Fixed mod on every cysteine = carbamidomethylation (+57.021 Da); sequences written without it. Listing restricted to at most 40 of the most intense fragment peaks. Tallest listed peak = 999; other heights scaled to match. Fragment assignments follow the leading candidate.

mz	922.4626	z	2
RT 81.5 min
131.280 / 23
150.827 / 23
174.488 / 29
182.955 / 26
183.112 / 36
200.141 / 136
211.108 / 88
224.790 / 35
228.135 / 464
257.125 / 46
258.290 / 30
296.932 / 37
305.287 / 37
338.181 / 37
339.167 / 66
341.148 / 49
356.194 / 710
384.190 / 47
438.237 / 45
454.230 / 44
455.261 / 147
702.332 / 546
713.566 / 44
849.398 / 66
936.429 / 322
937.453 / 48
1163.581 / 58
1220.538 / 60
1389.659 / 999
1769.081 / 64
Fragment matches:
y6 702.332
y7 849.398
y8 936.429
y12 1389.659
b2 228.135
b3 356.194
b4 455.261
b2-17 211.108
b3-18 338.181
b3-17 339.167
b4-17 438.237
a2 200.141
int(QQ) 257.125
int(PEN) 341.148
int(QVPE) 454.230
Best hit: VQQVPENISFPAEEEK
ID confidence: fairly confident
Other possibilities: nothing close
Chemical formula: C81H126N20O29
Calculated monoisotopic mass: 1842.9000 Da
Precursor mass error: +5.8 ppm
Intensity explained: 86%
Residues the ladder does not order: V1-Q2, P5-I8, P11-K16

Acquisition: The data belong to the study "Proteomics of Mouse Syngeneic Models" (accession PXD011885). Species: Mus musculus. Sample details: strain: EL4; tumor type: T cell lymphoma; extract: membrane-enriched fraction. Digestion was done with trypsin. Instrument: Q Exactive, HCD.